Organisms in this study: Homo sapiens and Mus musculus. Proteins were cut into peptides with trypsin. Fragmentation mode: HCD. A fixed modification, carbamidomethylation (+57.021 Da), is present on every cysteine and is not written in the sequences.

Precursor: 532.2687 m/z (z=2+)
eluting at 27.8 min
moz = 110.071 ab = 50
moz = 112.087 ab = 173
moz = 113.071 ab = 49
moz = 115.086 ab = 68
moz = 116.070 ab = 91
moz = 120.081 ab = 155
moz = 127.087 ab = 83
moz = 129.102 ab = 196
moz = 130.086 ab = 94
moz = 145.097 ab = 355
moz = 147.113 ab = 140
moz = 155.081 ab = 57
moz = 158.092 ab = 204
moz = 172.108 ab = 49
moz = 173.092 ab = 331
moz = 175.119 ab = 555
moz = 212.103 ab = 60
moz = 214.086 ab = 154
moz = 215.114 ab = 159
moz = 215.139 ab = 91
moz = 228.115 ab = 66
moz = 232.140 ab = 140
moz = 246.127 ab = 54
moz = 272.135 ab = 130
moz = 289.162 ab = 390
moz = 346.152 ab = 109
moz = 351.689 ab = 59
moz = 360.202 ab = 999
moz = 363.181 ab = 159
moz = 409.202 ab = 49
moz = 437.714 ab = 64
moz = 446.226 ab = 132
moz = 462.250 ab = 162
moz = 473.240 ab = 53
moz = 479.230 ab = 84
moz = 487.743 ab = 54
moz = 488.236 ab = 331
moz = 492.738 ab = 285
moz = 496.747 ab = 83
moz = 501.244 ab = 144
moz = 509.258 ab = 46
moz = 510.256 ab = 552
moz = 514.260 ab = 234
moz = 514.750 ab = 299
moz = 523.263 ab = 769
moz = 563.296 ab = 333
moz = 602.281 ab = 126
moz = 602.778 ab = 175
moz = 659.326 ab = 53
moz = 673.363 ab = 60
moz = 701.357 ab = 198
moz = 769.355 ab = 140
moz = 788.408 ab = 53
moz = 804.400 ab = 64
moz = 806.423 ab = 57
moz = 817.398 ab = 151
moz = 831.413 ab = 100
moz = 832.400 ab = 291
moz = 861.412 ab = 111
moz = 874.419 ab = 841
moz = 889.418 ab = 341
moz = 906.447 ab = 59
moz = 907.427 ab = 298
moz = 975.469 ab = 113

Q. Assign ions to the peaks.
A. immonium R-NH3 at 112.09, a2 at 145.10, b2-H2O at 155.08, y1-NH3 at 158.09, b2 at 173.09, y1 at 175.12, b3-H2O at 212.10, y2-NH3 at 215.11, y2 at 232.14, int DR at 272.14, y3-NH3 at 346.15, y6-NH3++ at 351.69, y6++ at 360.20, y3 at 363.18, y7-NH3++ at 409.20, y8-NH3++ at 437.71, y8++ at 446.23, y4 at 462.25, y9-H2O++ at 487.74, y9-NH3++ at 488.24, y9++ at 496.75, b5 at 501.24, prec-H2O++ at 523.26, y5 at 563.30, a7 at 673.36, b7 at 701.36, a8 at 804.40, y7-NH3 at 817.40, b8 at 832.40, y8-NH3 at 874.42, b9 at 889.42, y9-NH3 at 975.47

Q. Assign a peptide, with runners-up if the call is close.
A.
1. ATGDRTVMGR (confidence 0.99)

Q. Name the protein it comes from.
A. Sodium/potassium-transporting ATPase subunit alpha-2 (ATP1A2, P50993, Homo sapiens), residues 258 to 267 (not unique: other genes encoding it, 3).

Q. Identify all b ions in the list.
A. b2, b5, b7, b8 and b9.